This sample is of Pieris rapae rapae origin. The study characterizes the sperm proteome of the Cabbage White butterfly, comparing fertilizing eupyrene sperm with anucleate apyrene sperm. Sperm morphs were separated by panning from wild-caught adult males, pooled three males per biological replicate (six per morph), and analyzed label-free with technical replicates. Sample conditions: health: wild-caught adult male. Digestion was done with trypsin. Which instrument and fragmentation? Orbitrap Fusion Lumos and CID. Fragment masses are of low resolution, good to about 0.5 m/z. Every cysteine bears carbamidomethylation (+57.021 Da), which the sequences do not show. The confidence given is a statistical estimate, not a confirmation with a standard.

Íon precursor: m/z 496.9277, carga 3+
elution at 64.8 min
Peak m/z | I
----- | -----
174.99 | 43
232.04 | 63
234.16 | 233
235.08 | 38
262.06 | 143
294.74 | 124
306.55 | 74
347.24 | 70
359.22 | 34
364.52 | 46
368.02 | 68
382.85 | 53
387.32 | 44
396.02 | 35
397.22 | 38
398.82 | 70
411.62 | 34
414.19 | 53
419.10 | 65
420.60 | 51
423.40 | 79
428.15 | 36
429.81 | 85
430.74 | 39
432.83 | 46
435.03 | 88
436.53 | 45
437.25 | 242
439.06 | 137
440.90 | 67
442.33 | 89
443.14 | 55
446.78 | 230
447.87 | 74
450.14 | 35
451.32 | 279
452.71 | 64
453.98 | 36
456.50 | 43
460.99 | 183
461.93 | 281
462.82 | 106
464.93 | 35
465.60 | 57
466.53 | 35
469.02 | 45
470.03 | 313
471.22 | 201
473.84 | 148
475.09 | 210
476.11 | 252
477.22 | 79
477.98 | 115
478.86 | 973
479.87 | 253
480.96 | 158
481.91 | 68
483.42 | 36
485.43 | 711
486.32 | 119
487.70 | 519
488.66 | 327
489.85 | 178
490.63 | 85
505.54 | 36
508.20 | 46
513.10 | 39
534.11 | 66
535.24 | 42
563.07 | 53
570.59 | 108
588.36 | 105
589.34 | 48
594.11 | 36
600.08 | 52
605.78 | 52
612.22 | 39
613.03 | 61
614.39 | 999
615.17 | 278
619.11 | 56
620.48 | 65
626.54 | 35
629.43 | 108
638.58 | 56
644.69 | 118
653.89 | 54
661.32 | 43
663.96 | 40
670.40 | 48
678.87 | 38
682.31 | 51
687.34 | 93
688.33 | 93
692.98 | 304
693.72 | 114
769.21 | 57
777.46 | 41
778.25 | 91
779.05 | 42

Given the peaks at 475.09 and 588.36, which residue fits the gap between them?
Spacing 113.27 -> leucine or isoleucine (L/I), residue mass 113.08.

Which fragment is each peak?
y2 +GR = 232.04, y3 +D = 347.24, y4 +Q = 475.09, y5 +L = 588.36, y5(2+) = 294.74, y10(2+) = 614.39, y11(2+) +F = 688.33, b2 +NF = 262.06, b7(2+) = 451.32, b10(2+) +LQD = 629.43, b7-18(2+) = 442.33, a2 = 234.16, y5 iso1 = 589.34

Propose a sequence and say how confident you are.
{"NFSRPWILQDGR": "99%"}

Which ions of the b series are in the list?
b2, b7 and b10.

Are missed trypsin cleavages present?
No, none.

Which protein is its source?
Uncharacterized protein (PIBRA_LOCUS4082, A0A9P0X9K5, Pieris brassicae), residues 48 to 59; the same sequence is also encoded elsewhere (other genes: 1).